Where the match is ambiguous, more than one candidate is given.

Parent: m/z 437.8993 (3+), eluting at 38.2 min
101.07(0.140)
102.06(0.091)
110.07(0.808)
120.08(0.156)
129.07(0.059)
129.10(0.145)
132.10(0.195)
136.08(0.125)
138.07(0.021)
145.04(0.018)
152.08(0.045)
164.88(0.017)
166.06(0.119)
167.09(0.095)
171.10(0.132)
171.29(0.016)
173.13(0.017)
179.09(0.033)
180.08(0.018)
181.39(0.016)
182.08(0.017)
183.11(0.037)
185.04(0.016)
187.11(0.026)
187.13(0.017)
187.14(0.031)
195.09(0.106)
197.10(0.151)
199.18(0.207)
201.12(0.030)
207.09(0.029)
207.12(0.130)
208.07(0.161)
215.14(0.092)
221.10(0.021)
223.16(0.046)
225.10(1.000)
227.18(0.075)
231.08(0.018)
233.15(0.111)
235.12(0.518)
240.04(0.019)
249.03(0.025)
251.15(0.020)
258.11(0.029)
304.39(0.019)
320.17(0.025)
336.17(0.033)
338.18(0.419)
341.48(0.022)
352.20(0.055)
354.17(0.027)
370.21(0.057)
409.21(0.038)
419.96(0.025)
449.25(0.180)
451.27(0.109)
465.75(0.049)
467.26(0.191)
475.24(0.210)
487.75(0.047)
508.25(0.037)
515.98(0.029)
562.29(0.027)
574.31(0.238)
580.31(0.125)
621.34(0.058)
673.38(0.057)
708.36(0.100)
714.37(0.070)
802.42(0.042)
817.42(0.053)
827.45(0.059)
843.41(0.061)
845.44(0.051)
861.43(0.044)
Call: SHILEQHPHTL
Posterior probability: 99%
Also possible: nothing close
PTMs: none
Formula: C58H90N18O17
Monoisotopic mass: 1310.6731 Da
Precursor mass error: +2.2 ppm
Matched intensity: 68%
Taxon: Homo sapiens
Measured neutral mass: 1310.676 Da
Assigned peaks: {"b2": 225.10, "imm H": 110.07, "int. HP": 235.12, "b3": 338.18, "int. IL-CO": 199.18, "y1": 132.10, "y4": 467.26, "y4-H2O": 449.25, "a2": 197.10, "imm Q": 101.07, "int. HP-CO": 207.12, "b5": 580.31, "y2": 233.15, "b4": 451.27, "b6": 708.36, "y2-H2O": 215.14, "imm E": 102.06, "int. IL": 227.18, "y6-H2O": 714.37, "y7-H2O": 843.41, "y3": 370.21, "y3-H2O": 352.20, "b7": 845.44, "y8^2+": 487.75, "int. HI-CO": 223.16, "y7": 861.43, "int. LEQH": 508.25, "int. PHT": 336.17, "b2-H2O": 207.09, "int. EQ": 258.11, "b3-H2O": 320.17, "int. HI": 251.15}

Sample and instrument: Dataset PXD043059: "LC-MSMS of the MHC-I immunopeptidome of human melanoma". This one is from Homo sapiens. The sample: extract: MHC class I immunoprecipitated peptides. The workflow contained no protease digestion step. Instrument of acquisition: orbitrap.